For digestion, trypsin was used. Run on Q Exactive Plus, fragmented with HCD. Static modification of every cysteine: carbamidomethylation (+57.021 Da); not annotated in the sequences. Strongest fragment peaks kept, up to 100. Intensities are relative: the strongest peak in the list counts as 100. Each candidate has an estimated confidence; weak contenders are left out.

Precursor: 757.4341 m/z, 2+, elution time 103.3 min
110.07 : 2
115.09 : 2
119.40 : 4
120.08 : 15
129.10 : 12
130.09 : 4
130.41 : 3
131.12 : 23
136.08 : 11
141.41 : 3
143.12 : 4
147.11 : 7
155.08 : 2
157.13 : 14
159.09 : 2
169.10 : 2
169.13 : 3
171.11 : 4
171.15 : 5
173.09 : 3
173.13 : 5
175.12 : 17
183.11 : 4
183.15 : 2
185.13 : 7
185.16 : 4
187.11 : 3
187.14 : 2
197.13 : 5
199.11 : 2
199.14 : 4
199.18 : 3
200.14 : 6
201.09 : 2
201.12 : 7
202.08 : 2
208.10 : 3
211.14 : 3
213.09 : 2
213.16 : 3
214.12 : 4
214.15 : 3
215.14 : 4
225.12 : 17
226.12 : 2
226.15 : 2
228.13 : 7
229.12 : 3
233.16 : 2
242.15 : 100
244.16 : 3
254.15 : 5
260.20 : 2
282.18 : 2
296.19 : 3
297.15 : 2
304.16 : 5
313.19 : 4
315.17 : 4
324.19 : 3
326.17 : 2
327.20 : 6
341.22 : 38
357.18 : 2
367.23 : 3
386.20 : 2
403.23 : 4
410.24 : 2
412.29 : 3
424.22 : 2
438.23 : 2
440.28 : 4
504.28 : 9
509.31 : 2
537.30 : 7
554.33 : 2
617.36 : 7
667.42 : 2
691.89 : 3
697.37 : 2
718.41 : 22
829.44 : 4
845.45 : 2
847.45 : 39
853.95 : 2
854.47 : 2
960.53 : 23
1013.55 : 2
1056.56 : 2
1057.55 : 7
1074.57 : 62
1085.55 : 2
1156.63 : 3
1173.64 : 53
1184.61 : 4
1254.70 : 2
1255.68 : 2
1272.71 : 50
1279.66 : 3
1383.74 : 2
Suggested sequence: LQVVNLETLTVER (99%)
Modifications: none | Elemental formula: C66H116N18O22 | Error: +1.6 ppm | Bonds covered: 11 of 12 | Order not shown by the fragments: L1-Q2
Matched peaks: 171.15 is internal VV-CO, 173.13 is internal TV-CO, 175.12 is y1, 183.11 is internal TV-H2O, 187.14 is internal TL-CO, 197.13 is internal TL-H2O, 199.14 is internal VV, 200.14 is internal QV-CO, 201.12 is internal TV, 214.12 is internal VN, 214.15 is a2, 215.14 is internal TL, 225.12 is b2-NH3, 228.13 is internal QV, 229.12 is internal VE, 242.15 is b2, 304.16 is y2, 313.19 is internal VVN, 324.19 is b3-NH3, 327.20 is internal QVV, 341.22 is b3, 357.18 is internal NLE, 386.20 is y3-NH3, 403.23 is y3, 412.29 is a4, 440.28 is b4, 504.28 is y4, 537.30 is b5-NH3, 554.33 is b5, 617.36 is y5, 667.42 is b6, 691.89 is y12-H2O++, 718.41 is y6, 829.44 is y7-H2O, 847.45 is y7, 960.53 is y8, 1056.56 is y9-H2O, 1057.55 is y9-NH3, 1074.57 is y9, 1173.64 is y10, 1254.70 is y11-H2O, 1255.68 is y11-NH3, 1272.71 is y11, 1383.74 is y12-NH3